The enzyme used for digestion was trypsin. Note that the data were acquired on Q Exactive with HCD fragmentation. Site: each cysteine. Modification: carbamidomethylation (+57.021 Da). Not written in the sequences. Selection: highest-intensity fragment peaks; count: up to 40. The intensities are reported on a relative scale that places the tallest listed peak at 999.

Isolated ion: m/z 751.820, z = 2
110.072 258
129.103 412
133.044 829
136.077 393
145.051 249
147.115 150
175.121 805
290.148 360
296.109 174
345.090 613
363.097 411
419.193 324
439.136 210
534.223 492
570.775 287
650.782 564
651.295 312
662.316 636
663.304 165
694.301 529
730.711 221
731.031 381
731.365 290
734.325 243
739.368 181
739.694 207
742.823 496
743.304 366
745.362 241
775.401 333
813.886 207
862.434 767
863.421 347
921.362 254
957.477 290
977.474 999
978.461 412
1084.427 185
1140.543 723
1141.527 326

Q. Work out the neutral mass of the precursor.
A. By the relation M = (m/z − 1.00728) × 2, M is 1501.625 Da.

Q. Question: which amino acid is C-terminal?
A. The residue is arginine (R).

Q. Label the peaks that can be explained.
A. {"imm. C(cam)": 133.04, "imm. Y": 136.08, "y1": 175.12, "y2": 290.15, "b3-H2O": 345.09, "b3": 363.10, "y3": 419.19, "y4": 534.22, "y9++": 570.78, "y10++": 650.78, "y5": 662.32, "y11++": 694.30, "parent-NH3++": 743.30, "y6": 775.40, "y7": 862.43, "y8": 977.47, "b9": 1084.43}

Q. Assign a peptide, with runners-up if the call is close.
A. DSCYDSIKDEDR (confidence 99%)

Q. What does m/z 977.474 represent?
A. The peak at m/z 977.474 is y8: the last 8 residues (DSIKDEDR), charge 1+.

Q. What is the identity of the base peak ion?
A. At m/z 977.474 the ion is y8, which denotes the last 8 residues (DSIKDEDR), charge 1+.